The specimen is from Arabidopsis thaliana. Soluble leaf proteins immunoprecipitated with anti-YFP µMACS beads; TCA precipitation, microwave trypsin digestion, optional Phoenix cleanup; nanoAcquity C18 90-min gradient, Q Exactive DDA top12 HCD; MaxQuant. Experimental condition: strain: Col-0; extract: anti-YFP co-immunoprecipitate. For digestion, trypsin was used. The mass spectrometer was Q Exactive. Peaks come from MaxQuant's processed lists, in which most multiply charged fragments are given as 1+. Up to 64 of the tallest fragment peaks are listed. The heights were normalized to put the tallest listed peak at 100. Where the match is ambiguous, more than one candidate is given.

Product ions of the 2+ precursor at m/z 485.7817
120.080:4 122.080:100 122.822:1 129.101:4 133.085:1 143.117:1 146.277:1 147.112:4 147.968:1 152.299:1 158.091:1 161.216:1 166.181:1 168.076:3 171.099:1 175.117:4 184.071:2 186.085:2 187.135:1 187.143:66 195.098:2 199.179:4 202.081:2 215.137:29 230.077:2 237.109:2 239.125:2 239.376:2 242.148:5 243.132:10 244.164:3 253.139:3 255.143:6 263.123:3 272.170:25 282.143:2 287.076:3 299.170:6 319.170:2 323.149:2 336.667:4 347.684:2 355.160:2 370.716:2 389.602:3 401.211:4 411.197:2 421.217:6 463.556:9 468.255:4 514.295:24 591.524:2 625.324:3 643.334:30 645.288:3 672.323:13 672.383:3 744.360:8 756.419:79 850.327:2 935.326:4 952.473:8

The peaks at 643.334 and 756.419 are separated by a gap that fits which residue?
That is a gap of 113.085, so it matches leucine or isoleucine (L/I) (residue mass 113.084).

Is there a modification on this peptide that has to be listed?
No modification to report.

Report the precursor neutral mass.
969.549 Da, found by subtracting 1.00728 from the m/z and multiplying the difference by 2.

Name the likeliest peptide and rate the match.
TLLELEPR (very strong, 99%)

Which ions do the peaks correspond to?
175.117: y1; 272.170: y2; 401.211: y3; 514.295: y4; 643.334: y5; 756.419: y6; 215.137: b2; 158.091: y1-NH3; 255.143: y2-NH3; 625.324: y5-H2O; 187.143: a2; 243.132: internal LE

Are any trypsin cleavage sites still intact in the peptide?
Missed sites: 0.